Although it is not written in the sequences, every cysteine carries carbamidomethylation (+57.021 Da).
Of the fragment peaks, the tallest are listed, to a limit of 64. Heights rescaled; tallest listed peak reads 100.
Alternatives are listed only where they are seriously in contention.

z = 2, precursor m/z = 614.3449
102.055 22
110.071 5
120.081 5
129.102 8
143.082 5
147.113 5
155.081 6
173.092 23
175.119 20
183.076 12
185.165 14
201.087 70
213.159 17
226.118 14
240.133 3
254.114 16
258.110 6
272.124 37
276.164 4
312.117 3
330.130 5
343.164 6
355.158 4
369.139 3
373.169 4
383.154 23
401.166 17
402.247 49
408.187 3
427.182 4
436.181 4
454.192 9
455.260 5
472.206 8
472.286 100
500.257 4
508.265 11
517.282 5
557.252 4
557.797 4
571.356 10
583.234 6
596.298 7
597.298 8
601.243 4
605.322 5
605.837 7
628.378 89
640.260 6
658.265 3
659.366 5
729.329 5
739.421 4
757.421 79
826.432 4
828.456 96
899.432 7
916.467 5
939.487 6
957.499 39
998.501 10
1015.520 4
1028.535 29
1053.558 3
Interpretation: IVVGLNDDRAR (good, 90%)
Modified residues: none
Formula: C51H90N18O17
Calculated monoisotopic mass: 1226.6731 Da
Precursor mass error: +1.7 ppm
Matched intensity: 12%
Cleavages seen: 6 of 10
Observed mass: 1226.675 Da
Order not shown by the fragments: G4-D7, R9-A10
Fragment annotation: 175.119 (y1); 185.165 (a2); 213.159 (b2); 500.257 (y4-NH3); 508.265 (y9++); 517.282 (y4); 557.797 (y10++); 605.837 (parent-NH3++); 729.329 (y6-NH3); 826.432 (b8); 899.432 (y8-NH3); 916.467 (y8); 998.501 (y9-NH3); 1015.520 (y9); 1053.558 (b10)
Probably mixed in: EAAEAEGVPVTR [z=2] - 201.087 (b2); 272.124 (b3); 276.164 (y2); 401.166 (b4); 472.206 (b5); 472.286 (y4); 571.356 (y5); 601.243 (b6); 628.378 (y6); 658.265 (b7); 757.421 (y7); 828.456 (y8); 957.499 (y9); 1028.535 (y10)

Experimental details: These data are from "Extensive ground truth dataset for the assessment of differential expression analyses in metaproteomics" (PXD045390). Enzyme used for proteolysis: trypsin. Acquisition: HCD on Orbitrap Exploris 480.